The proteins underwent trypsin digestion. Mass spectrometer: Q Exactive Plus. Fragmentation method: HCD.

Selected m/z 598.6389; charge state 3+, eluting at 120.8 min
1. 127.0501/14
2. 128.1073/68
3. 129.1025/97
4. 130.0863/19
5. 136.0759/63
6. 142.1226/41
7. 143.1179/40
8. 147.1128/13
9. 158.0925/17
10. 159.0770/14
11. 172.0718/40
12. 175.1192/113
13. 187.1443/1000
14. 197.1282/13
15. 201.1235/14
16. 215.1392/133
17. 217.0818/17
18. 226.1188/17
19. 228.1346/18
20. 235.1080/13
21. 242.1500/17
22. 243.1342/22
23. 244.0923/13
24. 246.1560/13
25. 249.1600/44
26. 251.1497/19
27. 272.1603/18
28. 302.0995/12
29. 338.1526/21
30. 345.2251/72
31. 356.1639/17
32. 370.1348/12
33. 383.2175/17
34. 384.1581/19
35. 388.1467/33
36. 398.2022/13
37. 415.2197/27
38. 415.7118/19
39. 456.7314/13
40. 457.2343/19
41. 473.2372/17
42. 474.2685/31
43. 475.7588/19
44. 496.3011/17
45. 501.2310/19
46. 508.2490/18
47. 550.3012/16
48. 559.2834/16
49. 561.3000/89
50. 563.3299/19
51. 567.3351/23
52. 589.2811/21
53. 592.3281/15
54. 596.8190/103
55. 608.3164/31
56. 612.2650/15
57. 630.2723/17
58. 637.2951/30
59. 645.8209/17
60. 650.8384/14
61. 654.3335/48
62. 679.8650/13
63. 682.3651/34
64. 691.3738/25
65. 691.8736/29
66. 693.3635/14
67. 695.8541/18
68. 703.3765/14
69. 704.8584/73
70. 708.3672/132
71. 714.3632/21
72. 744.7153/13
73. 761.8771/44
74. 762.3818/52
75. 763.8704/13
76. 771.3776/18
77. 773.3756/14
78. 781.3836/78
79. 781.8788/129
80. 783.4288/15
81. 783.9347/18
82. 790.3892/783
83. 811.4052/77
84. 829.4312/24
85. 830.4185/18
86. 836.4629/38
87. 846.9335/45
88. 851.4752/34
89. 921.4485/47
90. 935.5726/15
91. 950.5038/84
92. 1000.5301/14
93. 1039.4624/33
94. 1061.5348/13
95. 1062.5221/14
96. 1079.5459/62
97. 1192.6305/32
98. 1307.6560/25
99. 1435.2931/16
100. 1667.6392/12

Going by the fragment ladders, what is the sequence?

Neutral precursor mass: 1792.895 Da, from m/z 598.6389 at charge 3+.

y series, reading in from the C-terminus, initial value water plus a proton (19.018):
y1 175.1192: +156.1014 = R
y3 345.2251: +170.1059 = a mass that would fit A + V, or G + L/I
y4 474.2685: +129.0434 = E
y5 561.3000: +87.0315 = S
y6 708.3672: +147.0672 = F
y7 836.4629: +128.0957 = K
y8 950.5038: +114.0409 = N
y9 1079.5459: +129.0421 = E
y10 1192.6305: +113.0846 = L/I
y11 1307.6560: +115.0255 = D
From the final y ion to the full peptide (MH+): 486.25 = unidentified residues

Stepping through the b ions from the N-terminus, beginning from a proton (1.007):
b2 215.1392: +214.1319 = a mass that would fit L/I + T
b3 272.1603: +57.0211 = G

Given the precursor mass, the b ion at 272.1603 and the y ion at 1307.6560 break bonds that are 215.09 apart: a mass that would fit N + T, or Q + S

Result: [gap 214.1319]G[gap 215.09]DLENKFSE[gap 170.1059]R, incomplete where a mass is shown. L is written for L/I.

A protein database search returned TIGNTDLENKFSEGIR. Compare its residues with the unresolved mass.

TI accounts for the 214.1319 gap (calc. 214.132).
NT accounts for the 215.09 gap (calc. 215.091).
GI accounts for the 170.1059 gap (calc. 170.106).
The peptide's calculated mass is 1792.896 Da.

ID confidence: 0.99
Labelled peaks:
- 158.0925: y1-NH3
- 172.0718: internal GN
- 175.1192: y1
- 187.1443: a2
- 197.1282: b2-H2O
- 215.1392: b2
- 217.0818: internal TD
- 235.1080: internal FS
- 243.1342: internal LE
- 244.0923: internal EN
- 272.1603: b3
- 345.2251: y3
- 388.1467: internal GNTD
- 474.2685: y4
- 475.7588: y8++
- 561.3000: y5
- 596.8190: y10++
- 645.8209: y11-NH3++
- 654.3335: y11++
- 695.8541: y12-H2O++
- 704.8584: y12++
- 708.3672: y6
- 761.8771: y13++
- 762.3818: y13++ 13C
- 781.3836: y14-H2O++
- 781.8788: y14-NH3++
- 790.3892: y14++
- 836.4629: y7
- 846.9335: y15++
- 950.5038: y8
- 1061.5348: y9-H2O
- 1062.5221: y9-NH3
- 1079.5459: y9
- 1192.6305: y10
- 1307.6560: y11